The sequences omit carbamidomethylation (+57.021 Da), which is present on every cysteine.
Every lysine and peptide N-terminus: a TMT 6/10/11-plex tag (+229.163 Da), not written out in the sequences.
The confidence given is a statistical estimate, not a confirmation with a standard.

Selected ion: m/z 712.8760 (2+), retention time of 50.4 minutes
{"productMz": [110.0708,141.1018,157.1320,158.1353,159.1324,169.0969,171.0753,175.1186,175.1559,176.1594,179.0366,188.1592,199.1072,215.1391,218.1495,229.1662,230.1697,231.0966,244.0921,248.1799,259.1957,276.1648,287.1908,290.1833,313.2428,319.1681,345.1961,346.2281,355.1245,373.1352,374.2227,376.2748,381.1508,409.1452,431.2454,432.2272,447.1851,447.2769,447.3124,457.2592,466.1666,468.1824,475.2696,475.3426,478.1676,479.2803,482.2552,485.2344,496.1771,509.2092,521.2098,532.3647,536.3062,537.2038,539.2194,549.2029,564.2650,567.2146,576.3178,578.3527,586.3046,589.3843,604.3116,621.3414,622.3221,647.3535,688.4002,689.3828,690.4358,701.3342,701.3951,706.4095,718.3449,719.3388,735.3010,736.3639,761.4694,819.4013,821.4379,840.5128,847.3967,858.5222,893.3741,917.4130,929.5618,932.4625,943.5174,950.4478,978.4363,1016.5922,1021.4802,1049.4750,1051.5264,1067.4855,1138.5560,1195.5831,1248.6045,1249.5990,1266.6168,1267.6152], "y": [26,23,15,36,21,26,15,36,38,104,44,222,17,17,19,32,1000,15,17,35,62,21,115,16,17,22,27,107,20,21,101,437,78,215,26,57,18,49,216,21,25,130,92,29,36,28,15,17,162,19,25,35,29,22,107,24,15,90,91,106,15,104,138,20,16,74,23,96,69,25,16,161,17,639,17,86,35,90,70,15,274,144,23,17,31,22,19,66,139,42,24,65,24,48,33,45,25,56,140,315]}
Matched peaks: [(376.2748, "y1"), (447.3124, "y2"), (578.3527, "y3"), (706.4095, "y4"), (821.4379, "y5"), (1051.5264, "y7"), (1138.5560, "y8"), (287.1908, "b1"), (374.2227, "b2"), (475.2696, "b3"), (604.3116, "b4"), (719.3388, "b5"), (847.3967, "b6"), (978.4363, "b7"), (1049.4750, "b8"), (688.4002, "y4-H2O"), (689.3828, "y4-NH3"), (345.1961, "y4-NH3 2+"), (932.4625, "y6-H2O"), (457.2592, "b3-H2O"), (586.3046, "b4-H2O"), (701.3342, "b5-H2O"), (259.1957, "a1"), (346.2281, "a2"), (447.2769, "a3"), (576.3178, "a4"), (819.4013, "a6"), (950.4478, "a7"), (1021.4802, "a8"), (355.1245, "int. EDQ-H2O"), (373.1352, "int. EDQ"), (230.1697, "intact tag")]
First choice: GSTEDQMAK, almost certain
Modifications: only the fixed ones; Theoretical neutral mass: 1423.7383 Da; Error: -0.6 ppm; Backbone bonds with an ion: 8 of 8; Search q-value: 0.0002; Species: Homo sapiens; Residues whose order the peaks leave open: none

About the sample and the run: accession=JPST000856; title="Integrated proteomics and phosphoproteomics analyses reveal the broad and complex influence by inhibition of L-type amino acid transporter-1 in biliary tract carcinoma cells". The sample was prepared from Homo sapiens. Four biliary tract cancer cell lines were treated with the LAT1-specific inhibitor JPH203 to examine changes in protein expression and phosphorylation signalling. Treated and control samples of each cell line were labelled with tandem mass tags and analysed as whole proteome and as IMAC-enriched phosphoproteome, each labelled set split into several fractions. The protease here was trypsin. Instrument of acquisition: Q Exactive.